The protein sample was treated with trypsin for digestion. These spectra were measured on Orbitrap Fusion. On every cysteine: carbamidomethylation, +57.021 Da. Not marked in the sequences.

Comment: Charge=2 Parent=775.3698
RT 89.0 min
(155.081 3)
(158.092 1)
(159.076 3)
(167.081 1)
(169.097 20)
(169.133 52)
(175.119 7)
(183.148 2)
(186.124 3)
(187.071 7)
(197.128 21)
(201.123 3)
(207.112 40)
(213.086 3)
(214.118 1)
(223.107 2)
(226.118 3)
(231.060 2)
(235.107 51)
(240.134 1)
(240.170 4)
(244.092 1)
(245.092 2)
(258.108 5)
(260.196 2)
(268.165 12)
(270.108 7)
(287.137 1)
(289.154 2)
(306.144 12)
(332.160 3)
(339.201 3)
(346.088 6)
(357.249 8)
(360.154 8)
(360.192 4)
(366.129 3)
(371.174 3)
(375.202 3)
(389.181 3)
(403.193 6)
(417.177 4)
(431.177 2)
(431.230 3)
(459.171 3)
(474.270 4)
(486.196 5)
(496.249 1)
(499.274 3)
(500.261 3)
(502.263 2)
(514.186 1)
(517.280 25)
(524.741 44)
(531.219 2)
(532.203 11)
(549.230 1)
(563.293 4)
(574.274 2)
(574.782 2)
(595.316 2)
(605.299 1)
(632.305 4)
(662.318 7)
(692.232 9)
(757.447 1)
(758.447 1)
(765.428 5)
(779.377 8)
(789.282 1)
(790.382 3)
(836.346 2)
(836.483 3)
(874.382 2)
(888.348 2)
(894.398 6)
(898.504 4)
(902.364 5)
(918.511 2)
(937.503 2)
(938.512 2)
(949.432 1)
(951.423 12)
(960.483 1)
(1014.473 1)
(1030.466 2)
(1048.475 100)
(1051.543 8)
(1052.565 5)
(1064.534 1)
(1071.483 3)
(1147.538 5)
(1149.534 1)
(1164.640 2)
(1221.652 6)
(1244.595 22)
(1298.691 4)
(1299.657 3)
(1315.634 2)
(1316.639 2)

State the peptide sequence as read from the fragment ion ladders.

From precursor m/z 775.3698 and charge 2+, the neutral mass comes to 1548.725 Da.

We read the y series from the C-terminus, starting from water plus a proton (19.018):
y2 260.196: +241.178 = a mass that would fit K + L/I
y3 357.249: +97.053 = P
y4 517.280: +160.031 = C(+57.02)
y5 632.305: +115.025 = D
y6 779.377: +147.072 = F
y7 894.398: +115.021 = D
y8 951.423: +57.025 = G
y9 1048.475: +97.052 = P
y10 1147.538: +99.063 = V
y11 1244.595: +97.057 = P
y12 1315.634: +71.039 = A
What remains between the final y ion and the whole peptide (MH+)? 234.10 = a mass that would fit A + Y, or F + S, or H + P

b series read N-terminus first; origin at a proton (1.007):
b2 235.107: +234.100 = a mass that would fit A + Y, or F + S, or H + P
b3 306.144: +71.037 = A
b4 403.193: +97.049 = P
b5 502.263: +99.070 = V

So far the sequence reads <gap 234.100>APVPGDFDCP<gap 241.178>, with masses in place of the unread parts.

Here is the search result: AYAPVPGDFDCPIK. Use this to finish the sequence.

AY weighs 234.100, for the gap of 234.100.
IK weighs 241.179, for the gap of 241.178.
Calculated mass 1548.728 Da; observed 1548.725 Da.

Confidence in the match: 99%
Fragment ions: y2 at 260.20, y3 at 357.25, y4 at 517.28, y5 at 632.31, y6 at 779.38, y7 at 894.40, y8 at 951.42, y9 at 1048.48, y9(2+) at 524.74, y10 at 1147.54, y10(2+) at 574.27, y11 at 1244.60, y12 at 1315.63, b2 at 235.11, b3 at 306.14, b4 at 403.19, b5 at 502.26, y9-H2O at 1030.47, a2 at 207.11, a4 at 375.20, a5 at 474.27, internal-PG at 155.08, internal-AP at 169.10, internal-PV-CO at 169.13, internal-PV at 197.13, internal-APV at 268.17, internal-PGD at 270.11, internal-YAP at 332.16, internal-CPI at 371.17, internal-PGDF at 417.18, internal-YAPV at 431.23, internal-PGDFD at 532.20, internal-PGDFDC at 692.23, y12 13C at 1316.64
Probable co-eluting peptide: DDDIIVLNKPAGLAVQGGSGQTR, 3+, precursor 775.41. Ions: y1 at 175.12, b2 at 231.06, b3 at 346.09, b4 at 459.17, y6 at 605.30, y7 at 662.32, y8 at 790.38, y10 at 960.48